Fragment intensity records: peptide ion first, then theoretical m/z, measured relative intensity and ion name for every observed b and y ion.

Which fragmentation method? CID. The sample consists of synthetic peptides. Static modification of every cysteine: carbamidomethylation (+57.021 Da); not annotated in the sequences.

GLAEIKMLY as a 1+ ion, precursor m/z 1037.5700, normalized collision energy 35
371.193 (40) (b4)
484.277 (110) (b5)
554.301 (90) (y4)
612.372 (50) (b6)
667.385 (60) (y5)
743.412 (460) (b7)
796.427 (20) (y6)
856.496 (999) (b8)
867.464 (20) (y7)

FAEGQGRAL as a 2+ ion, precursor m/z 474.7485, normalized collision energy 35
203.139 (80) (y2)
219.113 (529) (b2)
272.664 (20) (y5++)
348.155 (280) (b3)
359.240 (120) (y3)
365.696 (320) (y7++)
373.683 (120) (b7++)
401.214 (260) (y8++)
405.177 (100) (b4)
409.201 (999) (b8++)
416.262 (549) (y4)
533.235 (160) (b5)
544.320 (180) (y5)
590.257 (30) (b6)
601.342 (609) (y6)
730.384 (759) (y7)
746.358 (110) (b7)
801.421 (90) (y8)
817.395 (130) (b8)

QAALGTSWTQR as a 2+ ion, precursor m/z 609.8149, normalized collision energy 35
200.103 (95) (b2)
271.140 (143) (b3)
303.178 (48) (y2)
339.172 (143) (y5++)
384.224 (143) (b4)
404.225 (285) (y3)
441.246 (48) (b5)
474.749 (95) (y8++)
510.267 (523) (y9++)
545.786 (95) (y10++)
590.305 (285) (y4)
677.337 (428) (y5)
778.384 (285) (y6)
835.406 (999) (y7)
948.490 (238) (y8)
1019.527 (238) (y9)

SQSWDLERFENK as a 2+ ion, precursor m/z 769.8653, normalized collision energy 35
216.098 (30) (b2)
261.156 (300) (y2)
303.130 (110) (b3)
390.198 (50) (y3)
468.251 (50) (y7++)
489.209 (20) (b4)
501.736 (20) (b8++)
525.764 (50) (y8++)
537.267 (200) (y4)
575.270 (20) (b9++)
604.236 (150) (b5)
618.804 (430) (y9++)
639.791 (30) (b10++)
662.320 (979) (y10++)
693.368 (599) (y5)
696.813 (30) (b11++)
717.320 (120) (b6)
726.349 (90) (y11++)
822.410 (350) (y6)
846.363 (60) (b7)
935.495 (899) (y7)
1002.464 (330) (b8)
1050.521 (569) (y8)
1149.532 (210) (b9)
1236.601 (260) (y9)
1278.575 (999) (b10)
1323.633 (490) (y10)
1392.618 (300) (b11)

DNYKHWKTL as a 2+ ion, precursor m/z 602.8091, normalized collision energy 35
230.077 (99) (b2)
233.150 (121) (y2)
361.245 (88) (y3)
393.140 (77) (b3)
406.742 (11) (y6++)
422.690 (22) (b6++)
486.738 (878) (b7++)
488.274 (187) (y7++)
521.235 (44) (b4)
537.262 (483) (b8++)
545.296 (999) (y8++)
547.324 (252) (y4)
658.294 (44) (b5)
684.383 (285) (y5)
812.478 (110) (y6)
844.374 (263) (b6)
972.469 (241) (b7)
975.541 (44) (y7)
1073.516 (11) (b8)

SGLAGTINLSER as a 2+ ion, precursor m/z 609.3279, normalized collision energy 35
258.145 (140) (b3)
304.162 (50) (y2)
329.182 (150) (b4)
386.203 (40) (b5)
391.194 (180) (y3)
480.759 (100) (y9++)
487.251 (60) (b6)
504.278 (80) (y4)
537.301 (110) (y10++)
565.812 (20) (y11++)
600.335 (999) (b7)
618.321 (370) (y5)
714.378 (30) (b8)
731.405 (300) (y6)
827.462 (90) (b9)
832.452 (180) (y7)
889.474 (629) (y8)
914.494 (30) (b10)
960.511 (250) (y9)
1043.537 (20) (b11)

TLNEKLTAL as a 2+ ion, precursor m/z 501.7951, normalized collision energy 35
203.139 (80) (y2)
215.139 (280) (b2)
304.187 (30) (y3)
329.182 (20) (b3)
394.729 (80) (y7++)
417.271 (20) (y4)
436.248 (130) (b8++)
451.271 (30) (y8++)
458.225 (50) (b4)
545.366 (70) (y5)
586.320 (30) (b5)
674.408 (100) (y6)
699.404 (60) (b6)
788.451 (999) (y7)
800.451 (160) (b7)
871.488 (230) (b8)

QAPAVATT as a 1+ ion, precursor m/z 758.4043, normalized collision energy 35
368.193 (30) (b4)
391.219 (10) (y4)
467.261 (270) (b5)
538.298 (330) (b6)
559.309 (999) (y6)
639.346 (360) (b7)